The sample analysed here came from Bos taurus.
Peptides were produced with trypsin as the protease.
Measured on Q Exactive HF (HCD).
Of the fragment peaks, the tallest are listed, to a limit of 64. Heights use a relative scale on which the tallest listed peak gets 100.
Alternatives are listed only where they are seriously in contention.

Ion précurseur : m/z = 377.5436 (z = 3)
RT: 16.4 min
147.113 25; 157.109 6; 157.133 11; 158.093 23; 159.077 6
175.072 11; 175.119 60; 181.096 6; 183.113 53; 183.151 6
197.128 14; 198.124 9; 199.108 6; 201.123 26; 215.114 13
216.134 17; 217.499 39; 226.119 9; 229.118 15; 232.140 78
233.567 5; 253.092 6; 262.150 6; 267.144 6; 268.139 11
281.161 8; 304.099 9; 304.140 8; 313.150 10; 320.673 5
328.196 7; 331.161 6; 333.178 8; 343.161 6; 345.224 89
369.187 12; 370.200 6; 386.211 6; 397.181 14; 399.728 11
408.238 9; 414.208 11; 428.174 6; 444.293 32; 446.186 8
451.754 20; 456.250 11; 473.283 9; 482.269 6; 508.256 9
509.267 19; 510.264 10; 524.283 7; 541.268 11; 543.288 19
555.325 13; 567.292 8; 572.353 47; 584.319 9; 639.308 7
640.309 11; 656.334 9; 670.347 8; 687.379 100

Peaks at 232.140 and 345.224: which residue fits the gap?
The step is 113.084; leucine or isoleucine (L/I) has residue mass 113.084 and matches it.

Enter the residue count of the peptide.
Its length is 10 residues.

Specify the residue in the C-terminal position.
Arginine (R).

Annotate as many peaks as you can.
175.119 is y1 +R; 232.140 is y2 +G; 345.224 is y3 +L; 444.293 is y4 +V; 572.353 is y5 +Q; 687.379 is y6 +D; 408.238 is y7^2+ +K; 451.754 is y8^2+ +S; 509.267 is y9^2+ +D; 229.118 is b2 +LD; 157.109 is y1-18; 158.093 is y1-17; 215.114 is y2-17; 328.196 is y3-17; 555.325 is y5-17; 670.347 is y6-17; 399.728 is y7-17^2+; 541.268 is b5-18; 201.123 is a2; 198.124 is SK-18 internal; 216.134 is SK internal; 313.150 is DSK-18 internal; 331.161 is DSK internal; 343.161 is DQV internal; 446.186 is DSKD internal

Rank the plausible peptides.
LDSKDQVLGR
Certainty: 99%

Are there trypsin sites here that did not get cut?
1 (after K4).

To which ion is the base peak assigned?
m/z 687.379: y6, the last 6 residues (DQVLGR), charge 1+.

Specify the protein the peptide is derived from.
Retinoic acid receptor responder protein 2 (RARRES2, Q29RS5), residues 104 to 113.